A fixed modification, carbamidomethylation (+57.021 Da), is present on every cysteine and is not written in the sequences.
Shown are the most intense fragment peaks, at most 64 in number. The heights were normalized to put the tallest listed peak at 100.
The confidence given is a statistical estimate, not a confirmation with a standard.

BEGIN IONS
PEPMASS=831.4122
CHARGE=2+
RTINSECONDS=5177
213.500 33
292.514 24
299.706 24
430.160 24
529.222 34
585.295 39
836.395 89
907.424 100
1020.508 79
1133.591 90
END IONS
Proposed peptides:
1. AGDADVILAGGVESMTR 90%
Calculated monoisotopic mass: 1660.8090 Da
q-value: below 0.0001
Peak identities: {"b6": 529.222, "y8": 836.395, "y9": 907.424, "y10": 1020.508, "y11": 1133.591}

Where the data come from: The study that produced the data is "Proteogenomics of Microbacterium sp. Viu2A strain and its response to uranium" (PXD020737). Species: Microbacterium sp. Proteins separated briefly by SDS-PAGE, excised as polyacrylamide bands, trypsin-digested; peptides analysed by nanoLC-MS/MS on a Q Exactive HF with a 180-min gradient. Conditions of this sample: strain: Viu2A. Cleavage enzyme: trypsin. Instrument for these spectra: Q Exactive HF.